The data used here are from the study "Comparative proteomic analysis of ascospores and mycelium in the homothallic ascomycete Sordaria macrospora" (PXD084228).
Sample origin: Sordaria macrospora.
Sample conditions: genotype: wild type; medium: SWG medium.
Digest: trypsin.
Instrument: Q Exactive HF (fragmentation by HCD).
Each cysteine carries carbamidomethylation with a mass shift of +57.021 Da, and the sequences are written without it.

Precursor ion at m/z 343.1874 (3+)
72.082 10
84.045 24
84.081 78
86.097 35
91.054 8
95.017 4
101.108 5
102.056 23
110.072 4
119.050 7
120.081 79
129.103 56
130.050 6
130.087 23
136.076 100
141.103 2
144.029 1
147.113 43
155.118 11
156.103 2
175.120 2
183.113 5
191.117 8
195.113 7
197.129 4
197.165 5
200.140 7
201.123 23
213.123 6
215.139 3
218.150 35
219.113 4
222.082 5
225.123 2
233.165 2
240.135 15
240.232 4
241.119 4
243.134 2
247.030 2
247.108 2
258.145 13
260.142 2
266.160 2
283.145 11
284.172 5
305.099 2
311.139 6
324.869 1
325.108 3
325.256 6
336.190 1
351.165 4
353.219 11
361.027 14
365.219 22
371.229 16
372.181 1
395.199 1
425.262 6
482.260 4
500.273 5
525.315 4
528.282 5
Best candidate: KELEYFAK, probability 0.99
Modifications: none | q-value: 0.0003 | Protein's organism: Sordaria macrospora
Fragment assignments:
y1 147.113
y2 218.150
y3 365.219
y3(2+) 183.113
y4 528.282
b2 258.145
b3 371.229
b4 500.273
y1-18 129.103
y1-17 130.087
y2-18 200.140
y2-17 201.123
b2-18 240.135
b2-17 241.119
b3-18 353.219
b4-18 482.260
a1 101.108
internal-FA-28 191.117
internal-EL-28 215.139
internal-FA 219.113
internal-EL-18 225.123
internal-EL 243.134
internal-YF-28 283.145
internal-YF 311.139
immonium E-18 84.045
immonium K-17 84.081
immonium L/I 86.097
immonium E 102.056
immonium F 120.081
immonium Y 136.076